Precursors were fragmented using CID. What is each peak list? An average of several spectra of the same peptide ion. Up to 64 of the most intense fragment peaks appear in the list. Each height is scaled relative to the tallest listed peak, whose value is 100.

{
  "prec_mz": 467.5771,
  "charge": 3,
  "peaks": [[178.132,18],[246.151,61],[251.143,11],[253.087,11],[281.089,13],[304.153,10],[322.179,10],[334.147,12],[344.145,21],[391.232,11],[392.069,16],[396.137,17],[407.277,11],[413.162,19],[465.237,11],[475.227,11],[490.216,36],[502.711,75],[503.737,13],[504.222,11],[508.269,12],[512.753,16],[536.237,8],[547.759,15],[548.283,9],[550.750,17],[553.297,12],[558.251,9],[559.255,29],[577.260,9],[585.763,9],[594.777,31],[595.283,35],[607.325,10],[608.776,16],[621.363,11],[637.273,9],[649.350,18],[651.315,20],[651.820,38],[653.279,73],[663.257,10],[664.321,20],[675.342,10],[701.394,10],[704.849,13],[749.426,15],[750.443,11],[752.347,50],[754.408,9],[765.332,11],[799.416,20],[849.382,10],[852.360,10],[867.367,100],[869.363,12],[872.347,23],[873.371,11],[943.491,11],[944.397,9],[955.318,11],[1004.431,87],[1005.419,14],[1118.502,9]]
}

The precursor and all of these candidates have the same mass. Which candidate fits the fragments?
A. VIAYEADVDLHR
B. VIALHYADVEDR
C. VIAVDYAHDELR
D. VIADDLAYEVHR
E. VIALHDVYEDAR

Answer: E (VIALHDVYEDAR). b and y ions that find a matching peak: 4 for A, 6 for B, 3 for C, 3 for D and 11 for E.

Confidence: 99%
Marked peaks:
246.15,y2
251.14,int(LH)
253.09,int(HD)
322.18,int(ALH)
344.15,y3-NH3
465.24,int(LHDV)
490.22,y4
502.71,y8 2+
550.75,y9-NH3 2+
559.26,y9 2+
585.76,y10-H2O 2+
594.78,y10 2+
595.28,y10 2+ M+1
621.36,a6
649.35,b6
651.32,y11 2+
653.28,y5
752.35,y6
867.37,y7
1004.43,y8
1005.42,y8 M+1